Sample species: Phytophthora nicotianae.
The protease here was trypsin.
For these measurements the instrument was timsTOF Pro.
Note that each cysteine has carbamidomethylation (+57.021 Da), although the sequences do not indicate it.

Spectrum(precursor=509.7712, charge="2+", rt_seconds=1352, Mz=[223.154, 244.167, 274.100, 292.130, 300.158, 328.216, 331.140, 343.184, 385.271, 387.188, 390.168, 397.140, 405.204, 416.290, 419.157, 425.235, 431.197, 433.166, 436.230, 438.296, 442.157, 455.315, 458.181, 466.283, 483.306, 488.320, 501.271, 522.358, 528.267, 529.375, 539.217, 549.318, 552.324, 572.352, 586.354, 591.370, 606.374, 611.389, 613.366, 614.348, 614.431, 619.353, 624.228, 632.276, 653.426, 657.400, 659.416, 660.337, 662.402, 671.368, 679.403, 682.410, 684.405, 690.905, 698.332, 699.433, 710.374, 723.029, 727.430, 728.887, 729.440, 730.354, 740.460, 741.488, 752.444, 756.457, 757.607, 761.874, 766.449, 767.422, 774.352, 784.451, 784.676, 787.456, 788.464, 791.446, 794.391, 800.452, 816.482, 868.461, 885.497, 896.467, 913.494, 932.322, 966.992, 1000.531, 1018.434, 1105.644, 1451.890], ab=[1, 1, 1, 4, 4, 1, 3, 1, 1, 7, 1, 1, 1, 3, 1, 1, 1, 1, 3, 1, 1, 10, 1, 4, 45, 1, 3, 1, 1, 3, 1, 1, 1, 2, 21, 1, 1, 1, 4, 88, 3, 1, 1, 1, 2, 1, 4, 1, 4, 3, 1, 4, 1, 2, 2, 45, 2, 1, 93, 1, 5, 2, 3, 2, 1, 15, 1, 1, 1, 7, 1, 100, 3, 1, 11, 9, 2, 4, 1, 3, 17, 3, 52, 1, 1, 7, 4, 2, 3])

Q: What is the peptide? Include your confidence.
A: RVNLMLGES
ID confidence: near certain

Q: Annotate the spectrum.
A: y3-H2O = 274.100; LGE internal = 300.158; y4-H2O = 387.188; y4 = 405.204; MLGE internal = 431.197; b4-NH3 = 466.283; b4 = 483.306; a5 = 586.354; b5 = 614.348; a6 = 699.433; b6 = 727.430; a7 = 756.457; b7-H2O = 766.449; b7-NH3 = 767.422; b7 = 784.451; a8 = 885.497; b8-NH3 = 896.467; b8 = 913.494

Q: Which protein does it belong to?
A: H-or Na-translocating F-type (AM587_10016135, W2I6Y1), residues 107 to 115.